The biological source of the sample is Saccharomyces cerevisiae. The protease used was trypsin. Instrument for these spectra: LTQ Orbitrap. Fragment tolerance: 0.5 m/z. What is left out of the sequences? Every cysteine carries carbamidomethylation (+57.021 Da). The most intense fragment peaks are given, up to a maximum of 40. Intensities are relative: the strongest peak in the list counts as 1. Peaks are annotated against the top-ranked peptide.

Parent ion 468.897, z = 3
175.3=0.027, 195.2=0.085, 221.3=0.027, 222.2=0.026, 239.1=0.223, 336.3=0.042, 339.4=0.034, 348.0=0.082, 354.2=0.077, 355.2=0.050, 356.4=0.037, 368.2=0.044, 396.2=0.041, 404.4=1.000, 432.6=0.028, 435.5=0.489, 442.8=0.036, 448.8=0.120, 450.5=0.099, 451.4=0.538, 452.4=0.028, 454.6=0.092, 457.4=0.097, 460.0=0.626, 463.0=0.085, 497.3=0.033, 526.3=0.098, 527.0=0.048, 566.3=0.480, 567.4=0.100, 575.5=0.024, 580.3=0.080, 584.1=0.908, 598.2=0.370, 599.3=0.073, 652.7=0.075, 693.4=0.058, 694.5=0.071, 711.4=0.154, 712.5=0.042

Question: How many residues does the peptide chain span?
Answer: Length: 11 residues.

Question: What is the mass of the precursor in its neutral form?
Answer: The expression (m/z − 1.00728) × 3 evaluates to 1403.669 Da.

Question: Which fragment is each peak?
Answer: 175.3 is y1, 239.1 is b2, 348.0 is y5^2, 354.2 is b3, 404.4 is y6^2, 435.5 is y10^3, 451.4 is y3, 452.4 is y3 M+1, 460.0 is y7-H2O^2, 463.0 is parent-H2O^3, 526.3 is y8^2, 566.3 is y4, 567.4 is y4 M+1, 580.3 is b5-H2O, 584.1 is y9^2, 598.2 is b5, 599.3 is b5 M+1, 693.4 is b6-H2O, 694.5 is y5, 711.4 is b6, 712.5 is b6 M+1

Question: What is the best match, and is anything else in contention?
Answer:
- THDDELKDYIR	99%

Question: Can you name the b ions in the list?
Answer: b2, b3, b5 and b6.

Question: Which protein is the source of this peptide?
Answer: Mitotic spindle checkpoint component MAD2 (MAD2, P40958), residues 50 to 60.

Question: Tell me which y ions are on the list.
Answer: y1, y3, y4, y5, y6, y8, y9 and y10.

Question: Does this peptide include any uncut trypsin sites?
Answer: Uncut after K7; total 1.